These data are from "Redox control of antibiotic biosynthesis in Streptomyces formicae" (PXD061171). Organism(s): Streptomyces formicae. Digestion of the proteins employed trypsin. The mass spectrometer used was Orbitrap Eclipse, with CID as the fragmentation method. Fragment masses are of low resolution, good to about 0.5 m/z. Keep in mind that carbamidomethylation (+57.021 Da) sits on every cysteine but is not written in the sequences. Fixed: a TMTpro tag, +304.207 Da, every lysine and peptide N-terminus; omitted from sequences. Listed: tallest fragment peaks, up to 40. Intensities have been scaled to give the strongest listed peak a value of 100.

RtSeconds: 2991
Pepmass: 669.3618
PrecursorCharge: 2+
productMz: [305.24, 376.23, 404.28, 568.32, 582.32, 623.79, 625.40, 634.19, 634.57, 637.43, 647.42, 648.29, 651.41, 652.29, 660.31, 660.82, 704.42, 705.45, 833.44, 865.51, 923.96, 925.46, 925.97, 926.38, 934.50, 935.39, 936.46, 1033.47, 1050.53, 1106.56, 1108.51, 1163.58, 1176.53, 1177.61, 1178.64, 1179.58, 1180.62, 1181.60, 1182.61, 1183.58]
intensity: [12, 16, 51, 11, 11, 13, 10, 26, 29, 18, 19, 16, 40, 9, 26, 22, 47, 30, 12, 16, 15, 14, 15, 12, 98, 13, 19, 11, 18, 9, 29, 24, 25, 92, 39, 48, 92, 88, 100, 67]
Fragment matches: 704.42 y6; 833.44 y7; 934.50 y8; 404.28 b1; 705.45 b4; 865.51 b5; 936.46 b6; 1050.53 b7; 1163.58 b8; 1033.47 b7-NH3; 376.23 a1; 660.31 precursor-H2O++; 935.39 y8 isotope
Shortlist:
* VTEACANLR [confident]
Mods: only the fixed ones
Elemental formula: C49[13C]7H97N15[15N]2O18S
Explained intensity: 30%
Cleavages seen: 8 of 8
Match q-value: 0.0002
Protein: Fructose-bisphosphate aldolase (KY5_4254, A0A291QCC4)